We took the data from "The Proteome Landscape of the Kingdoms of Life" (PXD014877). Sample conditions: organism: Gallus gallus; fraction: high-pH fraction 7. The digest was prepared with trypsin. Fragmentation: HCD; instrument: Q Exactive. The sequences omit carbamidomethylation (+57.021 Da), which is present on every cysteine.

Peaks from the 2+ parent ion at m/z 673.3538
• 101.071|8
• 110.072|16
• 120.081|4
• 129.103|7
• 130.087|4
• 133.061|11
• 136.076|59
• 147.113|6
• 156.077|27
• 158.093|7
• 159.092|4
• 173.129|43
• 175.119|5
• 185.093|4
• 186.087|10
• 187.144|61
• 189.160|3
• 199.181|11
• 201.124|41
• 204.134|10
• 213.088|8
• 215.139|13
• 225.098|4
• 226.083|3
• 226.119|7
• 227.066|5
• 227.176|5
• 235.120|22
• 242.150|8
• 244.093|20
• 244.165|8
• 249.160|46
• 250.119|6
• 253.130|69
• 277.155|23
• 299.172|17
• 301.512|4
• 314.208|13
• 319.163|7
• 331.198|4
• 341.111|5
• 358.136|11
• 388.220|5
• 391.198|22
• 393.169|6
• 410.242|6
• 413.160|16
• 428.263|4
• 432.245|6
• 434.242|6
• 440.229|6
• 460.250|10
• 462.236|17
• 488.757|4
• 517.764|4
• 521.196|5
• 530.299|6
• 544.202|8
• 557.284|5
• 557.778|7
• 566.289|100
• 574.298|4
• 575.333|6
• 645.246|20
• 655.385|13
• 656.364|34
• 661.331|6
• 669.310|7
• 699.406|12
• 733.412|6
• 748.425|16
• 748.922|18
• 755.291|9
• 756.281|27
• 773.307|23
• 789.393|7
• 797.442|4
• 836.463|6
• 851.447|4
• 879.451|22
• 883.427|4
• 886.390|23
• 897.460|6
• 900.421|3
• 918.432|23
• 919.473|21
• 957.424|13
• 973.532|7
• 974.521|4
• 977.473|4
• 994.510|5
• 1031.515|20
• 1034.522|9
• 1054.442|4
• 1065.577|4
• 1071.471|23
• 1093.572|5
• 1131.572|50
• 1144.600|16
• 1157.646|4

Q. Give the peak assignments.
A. y1 +H = 156.08 | y2 +P = 253.13 | y6 = 733.41 | y7++ +W = 460.25 | y8 +D = 1034.52 | y8++ = 517.76 | y9 +P = 1131.57 | y9++ = 566.29 | b2 +TL = 215.14 | b9 = 1093.57 | y2-H2O = 235.12 | y9-H2O++ = 557.28 | y9-NH3++ = 557.78 | a2 = 187.14 | internal PDWNR = 669.31 | imm(H) = 110.07 | imm(W) = 159.09

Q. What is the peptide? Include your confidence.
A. TLPDWNRPLPH
Estimated confidence: 99%

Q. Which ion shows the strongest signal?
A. m/z 566.289 is y9++: the last 9 residues (PDWNRPLPH), charge 2+.

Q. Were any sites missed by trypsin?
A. Missed sites: 0.

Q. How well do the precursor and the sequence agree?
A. Calc. m/z 673.3542, error -0.6 ppm.